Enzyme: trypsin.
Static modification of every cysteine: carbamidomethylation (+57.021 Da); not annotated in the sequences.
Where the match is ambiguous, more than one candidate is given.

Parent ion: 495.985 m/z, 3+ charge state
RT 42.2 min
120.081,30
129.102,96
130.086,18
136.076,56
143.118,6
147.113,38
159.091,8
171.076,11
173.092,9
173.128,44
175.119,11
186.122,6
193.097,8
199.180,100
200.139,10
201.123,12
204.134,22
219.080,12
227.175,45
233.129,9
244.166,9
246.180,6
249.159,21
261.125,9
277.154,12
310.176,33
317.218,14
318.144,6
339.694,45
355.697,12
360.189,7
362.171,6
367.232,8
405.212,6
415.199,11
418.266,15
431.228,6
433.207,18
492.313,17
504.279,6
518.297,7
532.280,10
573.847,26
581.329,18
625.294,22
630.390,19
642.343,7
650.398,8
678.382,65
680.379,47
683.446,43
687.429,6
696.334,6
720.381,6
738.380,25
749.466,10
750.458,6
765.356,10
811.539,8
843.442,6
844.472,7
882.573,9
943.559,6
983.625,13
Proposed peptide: IIIYTAKPGIVIGK
Confidence in the match: 0.99
Not ruled out: none
Molecular formula: C72H124N16O17
Calculated mass: 1484.9330 Da
Intensity explained: 44%
Bonds covered: 9 of 13
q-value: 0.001
Observed mass: 1484.933 Da
What each peak is:
  129.102 y1-H2O
  130.086 y1-NH3
  136.076 immonium Y
  147.113 y1
  186.122 y2-H2O
  199.180 a2
  204.134 y2
  227.175 b2
  317.218 y3
  367.232 PGIV internal
  492.313 y10^2
  573.847 y11^2
  630.390 y12^2
  683.446 y7
  811.539 y8
  882.573 y9
  983.625 y10